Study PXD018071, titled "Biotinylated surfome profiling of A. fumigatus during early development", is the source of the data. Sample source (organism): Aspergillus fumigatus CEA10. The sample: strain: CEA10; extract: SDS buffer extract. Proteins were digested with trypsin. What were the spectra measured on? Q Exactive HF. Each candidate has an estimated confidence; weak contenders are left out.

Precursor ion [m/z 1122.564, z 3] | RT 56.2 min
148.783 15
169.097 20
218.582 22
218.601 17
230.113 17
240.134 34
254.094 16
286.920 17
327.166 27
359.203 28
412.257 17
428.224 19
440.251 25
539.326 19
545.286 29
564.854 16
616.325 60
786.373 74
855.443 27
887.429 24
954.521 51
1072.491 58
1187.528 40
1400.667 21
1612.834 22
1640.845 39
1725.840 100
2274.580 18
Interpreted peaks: 359.203 (y3 +SPR), 786.373 (y7), 887.429 (y8 +T), 1072.491 (y10 +GQ), 1187.528 (y11 +D), 1725.840 (y17), 545.286 (b5), 616.325 (b6 +A), 855.443 (b9 +PAA), 428.224 (b9^2), 954.521 (b10 +V), 1640.845 (b18), 169.097 (AP internal), 230.113 (QT internal), 240.134 (APA internal), 327.166 (QTP internal), 440.251 (PATGL internal)
Hits: {"RMASVAPAAVSGEATGAIPATGLVDGQTPSNESPR": 0.90}
Mods: none
Molecular formula: C140H233N43O51S
Calculated monoisotopic mass: 3364.6681 Da
Explained intensity: 77%
Bonds covered: 10 of 34
Source protein: Acetyl-CoA carboxylase (CUT6, A0A9P8NP38)
Protein positions: 2169-2203
Organism: Aspergillus fumigatus
Measured neutral mass: 3364.670 Da
Residues the ladder does not order: R1-V5, P7-A9, S11-I18, P19-V24, G26-Q27, P29-E32, S33-R35